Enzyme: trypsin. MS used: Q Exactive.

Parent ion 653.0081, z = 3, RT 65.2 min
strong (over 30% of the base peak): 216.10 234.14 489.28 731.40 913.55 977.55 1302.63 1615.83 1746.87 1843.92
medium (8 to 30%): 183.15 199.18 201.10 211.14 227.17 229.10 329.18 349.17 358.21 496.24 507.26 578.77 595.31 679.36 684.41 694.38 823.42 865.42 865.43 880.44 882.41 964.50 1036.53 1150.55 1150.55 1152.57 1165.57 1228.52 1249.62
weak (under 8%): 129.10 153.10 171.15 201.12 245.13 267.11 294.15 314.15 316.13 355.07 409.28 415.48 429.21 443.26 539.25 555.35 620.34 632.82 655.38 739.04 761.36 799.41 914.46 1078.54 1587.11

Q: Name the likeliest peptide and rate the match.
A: LPMSLIHEGVGEVVFDSK, high

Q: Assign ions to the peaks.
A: y2 = 234.14, y3 = 349.17, y4 = 496.24, y5 = 595.31, y6 = 694.38, y7 = 823.42, y8 = 880.44, y10 = 1036.53, y11 = 1165.57, y12 = 1302.63, y15 = 1615.83, y16 = 1746.87, y17 = 1843.92, b2 = 211.14, b4 = 429.21, b6 = 655.38, y1-H2O = 129.10, y15-H2O 2+ = 799.41, y16-NH3 2+ = 865.43, a2 = 183.15, int. LI-CO = 199.18, int. PM-CO = 201.10, int. SL = 201.12, int. LI = 227.17, int. PM = 229.10, int. HE = 267.11, int. PMS = 316.13, int. PMSLIH = 679.36

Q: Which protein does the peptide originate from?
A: Ribulose-5-phosphate reductase (gutB_5, A0A0D1EYX3), residues 58 to 75 (other genes whose proteins hold it: 4).

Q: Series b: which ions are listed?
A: b2, b4 and b6.

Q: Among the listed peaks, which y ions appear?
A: y2, y3, y4, y5, y6, y7, y8, y10, y11, y12, y15, y16 and y17.